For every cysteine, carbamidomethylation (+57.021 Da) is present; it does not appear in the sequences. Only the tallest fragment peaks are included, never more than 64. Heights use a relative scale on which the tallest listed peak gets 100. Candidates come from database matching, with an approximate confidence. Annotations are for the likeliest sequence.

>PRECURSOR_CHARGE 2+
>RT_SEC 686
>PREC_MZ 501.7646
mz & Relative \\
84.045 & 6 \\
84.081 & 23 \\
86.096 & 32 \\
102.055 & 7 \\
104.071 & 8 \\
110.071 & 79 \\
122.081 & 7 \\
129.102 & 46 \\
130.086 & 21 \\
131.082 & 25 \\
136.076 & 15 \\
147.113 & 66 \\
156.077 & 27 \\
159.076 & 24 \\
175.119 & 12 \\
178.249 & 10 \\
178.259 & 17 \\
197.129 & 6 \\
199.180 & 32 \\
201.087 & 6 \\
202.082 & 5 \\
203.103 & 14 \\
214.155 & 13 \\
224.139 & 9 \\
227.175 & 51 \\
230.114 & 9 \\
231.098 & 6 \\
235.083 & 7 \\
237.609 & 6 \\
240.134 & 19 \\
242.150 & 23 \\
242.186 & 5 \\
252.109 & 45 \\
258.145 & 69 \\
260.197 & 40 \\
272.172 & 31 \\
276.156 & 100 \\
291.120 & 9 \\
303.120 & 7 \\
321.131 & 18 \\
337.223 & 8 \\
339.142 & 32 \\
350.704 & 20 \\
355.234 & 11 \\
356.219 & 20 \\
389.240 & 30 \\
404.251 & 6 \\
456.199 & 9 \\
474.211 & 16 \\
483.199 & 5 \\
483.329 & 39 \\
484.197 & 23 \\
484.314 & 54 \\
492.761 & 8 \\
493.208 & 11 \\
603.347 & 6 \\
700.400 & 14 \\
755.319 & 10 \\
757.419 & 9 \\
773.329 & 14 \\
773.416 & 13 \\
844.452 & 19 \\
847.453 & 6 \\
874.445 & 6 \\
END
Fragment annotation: y1 (147.113) | y4 (404.251) | y6 (603.347) | y7 (700.400) | y7²⁺ (350.704) | y8 (757.419) | y9 (844.452) | b2 (159.076) | y1-H2O (129.102) | y1-NH3 (130.086) | y5-NH3²⁺ (258.145) | a2 (131.082) | precursor-H2O²⁺ (492.761) | Imm-Q-NH3 (84.045) | Imm-K-NH3 (84.081)
ID: SASGPAQSVAK [0.99]
Modifications: none
Calculated monoisotopic mass: 1001.5142 Da
Precursor mass error: +0.5 ppm
Source protein: RRP12-like protein (RRP12, Q5JTH9)
Position in protein: 460-470
Species: Homo sapiens
Measured neutral mass: 1001.515 Da
Order taken from the database: S1-A2, A6-Q7, S8-A10

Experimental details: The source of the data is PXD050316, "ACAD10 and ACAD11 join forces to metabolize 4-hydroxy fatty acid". The sample analysed here came from Homo sapiens. The sample: material: cell lysate affinity pull-down; extract: anti-HA pull-down. enzyme=trypsin. The peptide ions were fragmented by HCD; the mass spectrometer was Orbitrap Fusion Lumos.